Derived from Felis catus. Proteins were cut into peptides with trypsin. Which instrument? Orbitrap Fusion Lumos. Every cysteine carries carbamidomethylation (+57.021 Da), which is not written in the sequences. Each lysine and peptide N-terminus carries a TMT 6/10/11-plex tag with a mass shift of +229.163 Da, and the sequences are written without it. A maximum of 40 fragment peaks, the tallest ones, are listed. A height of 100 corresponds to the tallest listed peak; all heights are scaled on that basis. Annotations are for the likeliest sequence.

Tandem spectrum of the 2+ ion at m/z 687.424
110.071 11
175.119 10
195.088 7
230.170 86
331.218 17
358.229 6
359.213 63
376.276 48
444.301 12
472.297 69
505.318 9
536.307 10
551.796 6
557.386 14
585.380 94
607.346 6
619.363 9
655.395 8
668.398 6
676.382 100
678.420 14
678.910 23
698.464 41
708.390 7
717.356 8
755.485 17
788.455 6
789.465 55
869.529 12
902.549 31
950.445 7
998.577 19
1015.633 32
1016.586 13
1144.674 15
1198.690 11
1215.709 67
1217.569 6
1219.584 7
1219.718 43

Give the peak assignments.
676.38 is y4, 585.38 is b3, 230.17 is intact tag, 472.30 is b2, 359.21 is b1, 789.47 is y5, 376.28 is y1, 698.46 is b4, 1015.63 is y7, 902.55 is y6, 678.91 is precursor-NH3²⁺, 998.58 is b7, 331.22 is a1, 755.49 is b5, 678.42 is precursor-H2O²⁺, 557.39 is a3, 869.53 is b6, 444.30 is a2, 619.36 is y3, 505.32 is y2

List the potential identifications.
ELLIGNEK (prob. 99%)